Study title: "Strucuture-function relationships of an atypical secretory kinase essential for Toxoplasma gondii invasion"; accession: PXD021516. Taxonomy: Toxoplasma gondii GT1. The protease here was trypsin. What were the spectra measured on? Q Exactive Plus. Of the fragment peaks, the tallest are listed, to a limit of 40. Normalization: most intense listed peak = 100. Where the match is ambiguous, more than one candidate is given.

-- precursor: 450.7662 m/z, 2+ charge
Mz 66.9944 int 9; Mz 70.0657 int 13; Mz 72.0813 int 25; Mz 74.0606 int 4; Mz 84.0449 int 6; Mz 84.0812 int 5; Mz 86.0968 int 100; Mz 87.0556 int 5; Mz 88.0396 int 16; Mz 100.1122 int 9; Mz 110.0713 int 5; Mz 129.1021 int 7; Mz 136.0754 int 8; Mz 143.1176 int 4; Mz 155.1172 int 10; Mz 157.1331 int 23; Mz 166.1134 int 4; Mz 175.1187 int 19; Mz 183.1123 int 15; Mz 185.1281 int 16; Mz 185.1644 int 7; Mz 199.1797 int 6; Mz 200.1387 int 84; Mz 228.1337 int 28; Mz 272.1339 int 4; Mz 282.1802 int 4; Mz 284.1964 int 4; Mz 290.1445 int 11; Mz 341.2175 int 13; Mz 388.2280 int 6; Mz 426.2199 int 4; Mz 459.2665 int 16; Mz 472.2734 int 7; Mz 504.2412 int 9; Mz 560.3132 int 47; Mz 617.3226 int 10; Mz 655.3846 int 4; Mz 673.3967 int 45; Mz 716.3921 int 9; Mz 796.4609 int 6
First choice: NLLTAVNR
Certainty: 99%
Modified residues: none
Molecular formula: C38H69N13O12
Error: -1.1 ppm
Bonds covered: 5 of 7
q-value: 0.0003
Source protein: HEAT repeat-containing protein (TGGT1_229180, S7V226)
Protein positions: 1089-1096
Taxon: Toxoplasma gondii
Matched peaks:
m/z 86.0968: immonium L/I
m/z 200.1387: a2
m/z 560.3132: y5
m/z 673.3967: y6
m/z 228.1337: b2
m/z 72.0813: immonium V
m/z 175.1187: y1
m/z 459.2665: y4
m/z 341.2175: b3
m/z 388.2280: y3
m/z 87.0556: a1
m/z 74.0606: immonium T
m/z 655.3846: y6-H2O
m/z 272.1339: y2-NH3